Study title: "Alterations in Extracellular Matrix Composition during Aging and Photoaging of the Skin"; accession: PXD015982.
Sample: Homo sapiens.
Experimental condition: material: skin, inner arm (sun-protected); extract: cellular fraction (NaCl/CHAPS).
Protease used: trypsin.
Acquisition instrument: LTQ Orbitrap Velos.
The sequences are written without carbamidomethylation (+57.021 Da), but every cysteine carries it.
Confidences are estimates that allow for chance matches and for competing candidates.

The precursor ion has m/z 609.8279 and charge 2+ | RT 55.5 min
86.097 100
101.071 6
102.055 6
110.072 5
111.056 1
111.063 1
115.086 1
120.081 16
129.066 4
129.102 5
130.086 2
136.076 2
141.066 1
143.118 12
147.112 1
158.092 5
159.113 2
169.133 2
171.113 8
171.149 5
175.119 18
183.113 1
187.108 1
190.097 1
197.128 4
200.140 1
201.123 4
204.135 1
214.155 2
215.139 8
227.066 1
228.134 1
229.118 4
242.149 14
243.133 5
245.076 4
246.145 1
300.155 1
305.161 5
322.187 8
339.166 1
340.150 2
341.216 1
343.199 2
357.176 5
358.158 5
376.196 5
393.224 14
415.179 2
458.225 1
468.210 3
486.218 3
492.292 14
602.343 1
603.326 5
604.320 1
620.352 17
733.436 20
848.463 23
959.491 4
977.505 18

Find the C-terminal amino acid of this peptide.
R (arginine).

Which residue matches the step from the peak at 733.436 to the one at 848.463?
Here the gap is 115.027, a match for aspartate (D) with its residue mass of 115.027.

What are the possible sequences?
AGLEDLQVAFR
Posterior probability: 0.99
Close rivals: -

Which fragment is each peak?
  86.097 imm. L/I
  848.463 y7
  733.436 y6
  977.505 y8
  175.119 y1
  620.352 y5
  120.081 imm. F
  242.149 b3
  393.224 y3
  492.292 y4
  143.118 internal-GL-CO
  171.113 internal-GL
  215.139 internal-LE-CO
  322.187 y2
  102.055 imm. E
  101.071 a2
  376.196 y3-NH3
  603.326 y5-NH3
  243.133 internal-LE
  357.176 internal-DLQ
  158.092 y1-NH3
  305.161 y2-NH3
  959.491 y8-H2O
  245.076 internal-ED
  129.066 b2
  229.118 internal-DL
  201.123 internal-DL-CO
  486.218 b5
  468.210 b5-H2O
  415.179 internal-GLED
  214.155 a3
  227.066 internal-ED-H2O
  228.134 internal-QV
  300.155 internal-GLE
  341.216 internal-LQV
  200.140 internal-QV-CO
  458.225 a5
  111.056 b2-H2O